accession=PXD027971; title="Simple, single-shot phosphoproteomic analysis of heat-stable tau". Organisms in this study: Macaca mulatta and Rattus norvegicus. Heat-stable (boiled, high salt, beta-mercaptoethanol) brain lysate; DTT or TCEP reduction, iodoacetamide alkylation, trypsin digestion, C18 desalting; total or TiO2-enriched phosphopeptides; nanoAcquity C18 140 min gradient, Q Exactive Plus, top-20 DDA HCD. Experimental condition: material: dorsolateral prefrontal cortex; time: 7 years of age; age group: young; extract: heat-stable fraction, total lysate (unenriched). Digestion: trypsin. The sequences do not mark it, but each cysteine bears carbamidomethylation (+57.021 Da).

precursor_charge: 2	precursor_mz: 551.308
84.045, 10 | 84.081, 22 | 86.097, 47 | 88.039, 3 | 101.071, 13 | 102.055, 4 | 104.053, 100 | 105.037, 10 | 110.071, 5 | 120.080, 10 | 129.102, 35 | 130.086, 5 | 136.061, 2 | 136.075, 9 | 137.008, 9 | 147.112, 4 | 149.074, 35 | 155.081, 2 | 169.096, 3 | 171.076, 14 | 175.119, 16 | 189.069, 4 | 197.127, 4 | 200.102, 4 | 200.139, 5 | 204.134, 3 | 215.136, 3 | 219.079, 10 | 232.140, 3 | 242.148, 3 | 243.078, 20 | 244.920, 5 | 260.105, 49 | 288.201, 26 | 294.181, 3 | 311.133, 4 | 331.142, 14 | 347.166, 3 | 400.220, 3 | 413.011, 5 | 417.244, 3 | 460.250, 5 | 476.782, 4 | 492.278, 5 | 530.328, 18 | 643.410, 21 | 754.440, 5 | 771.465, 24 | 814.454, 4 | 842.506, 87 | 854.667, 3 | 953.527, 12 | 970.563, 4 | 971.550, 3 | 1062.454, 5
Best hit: MQAQLLELR
Match probability: 99%
PTMs: none
Calculated mass: 1100.6012 Da
Bonds covered: 8 of 8
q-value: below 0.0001
Measured neutral mass: 1100.601 Da
Order taken from the database: none
Peaks accounted for: imm(E-H2O) 84.045, imm(L/I) 86.097, imm(Q) 101.071, imm(E) 102.055, imm(M) 104.053, y1 175.119, QA internal 200.102, QL internal 242.148, b2-NH3 243.078, b2 260.105, y2 288.201, b3 331.142, y3-NH3 400.220, y3 417.244, y8-H2O^2+ 476.782, y4 530.328, y5 643.410, y6-NH3 754.440, y6 771.465, y7 842.506, y8 970.563